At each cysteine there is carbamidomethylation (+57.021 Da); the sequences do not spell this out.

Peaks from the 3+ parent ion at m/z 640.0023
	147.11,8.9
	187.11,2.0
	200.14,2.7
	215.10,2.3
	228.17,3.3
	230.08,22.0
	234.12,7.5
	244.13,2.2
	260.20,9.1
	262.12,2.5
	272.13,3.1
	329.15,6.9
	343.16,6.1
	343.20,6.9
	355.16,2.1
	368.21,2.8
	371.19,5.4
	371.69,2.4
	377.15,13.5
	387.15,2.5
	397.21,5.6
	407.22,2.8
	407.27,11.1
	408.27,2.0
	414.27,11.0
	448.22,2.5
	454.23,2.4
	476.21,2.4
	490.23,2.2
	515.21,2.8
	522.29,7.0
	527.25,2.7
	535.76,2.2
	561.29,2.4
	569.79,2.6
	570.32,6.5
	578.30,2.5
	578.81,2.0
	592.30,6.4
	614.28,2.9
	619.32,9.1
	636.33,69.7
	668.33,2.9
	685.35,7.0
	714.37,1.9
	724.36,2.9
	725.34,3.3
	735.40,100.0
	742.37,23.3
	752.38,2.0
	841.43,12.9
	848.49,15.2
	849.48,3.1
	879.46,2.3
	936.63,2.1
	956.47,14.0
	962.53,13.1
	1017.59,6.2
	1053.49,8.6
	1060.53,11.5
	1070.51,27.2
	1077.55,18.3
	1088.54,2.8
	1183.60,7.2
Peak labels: 147.11: y1, 260.20: y2, 407.27: y3, 522.29: y4, 636.33: y5, 735.40: y6, 368.21: y6²⁺, 848.49: y7, 962.53: y8, 1077.55: y9, 228.17: b2, 343.20: b3, 570.32: b5, 685.35: b6, 742.37: b7, 371.69: b7²⁺, 841.43: b8, 956.47: b9, 1070.51: b10, 535.76: b10²⁺, 1183.60: b11, 592.30: b11²⁺, 619.32: y5-NH3, 1060.53: y9-NH3, 668.33: b6-NH3, 724.36: b7-H2O, 725.34: b7-NH3, 1053.49: b10-NH3, 527.25: b10-NH3²⁺, 714.37: a7, 187.11: int DV-CO, 215.10: int DV, 230.08: int DN, 244.13: int KD, 272.13: int DGV, 329.15: int VDN, 343.16: int DVQ, 377.15: int NDF, 476.21: int VNDF, 490.23: int NDFL
Peptide: VKDVQDGVDNLVNDFLK
Estimated probability: 98%
Mods: none
Calculated monoisotopic mass: 1916.9844 Da
Error: +0.4 ppm
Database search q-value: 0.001
Protein: Neuropeptide (NEZAVI_LOCUS15768, A0A9P0MZJ6)
Residues: 127-143
Organism: Nezara viridula
Precursor neutral mass: 1916.985 Da

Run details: The sample under study is from Nezara viridula. The sample: material: salivary glands; sex and stage: mature female; extract: soluble protein extract, trypsin digest. Proteolysis: trypsin. Measurements were performed with Q Exactive Plus as the instrument.